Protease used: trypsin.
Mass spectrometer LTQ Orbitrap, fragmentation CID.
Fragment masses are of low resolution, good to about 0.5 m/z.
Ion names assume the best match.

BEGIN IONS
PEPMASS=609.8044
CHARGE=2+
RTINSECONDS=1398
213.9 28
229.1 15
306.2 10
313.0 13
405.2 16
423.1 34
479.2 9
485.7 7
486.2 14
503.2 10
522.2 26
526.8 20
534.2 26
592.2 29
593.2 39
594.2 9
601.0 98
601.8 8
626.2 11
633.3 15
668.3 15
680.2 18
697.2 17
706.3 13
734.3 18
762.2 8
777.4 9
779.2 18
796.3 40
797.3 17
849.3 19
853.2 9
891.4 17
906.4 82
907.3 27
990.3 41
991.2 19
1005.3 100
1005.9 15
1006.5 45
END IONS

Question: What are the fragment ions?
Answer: y2 = 306.2, y3 = 405.2, y4 = 534.2, y5 = 633.3, y6 = 734.3, y7 = 849.3, y8 = 906.4, y9 = 1005.3, y9(2+) = 503.2, b2 = 213.9, b3 = 313.0, b7-NH3 = 668.3, b8-H2O = 796.3, precursor-H2O(2+) = 601.0, y8 iso1 = 907.3

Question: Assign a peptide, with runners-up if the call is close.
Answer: VNVGDTVEVMR
Est. probability: 90%

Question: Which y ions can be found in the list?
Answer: y2, y3, y4, y5, y6, y7, y8 and y9.

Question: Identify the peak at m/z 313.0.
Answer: m/z 313.0 is b3: the first 3 residues (VNV), charge 1+.

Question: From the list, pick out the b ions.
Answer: b2 and b3.

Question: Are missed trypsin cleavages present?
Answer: None present.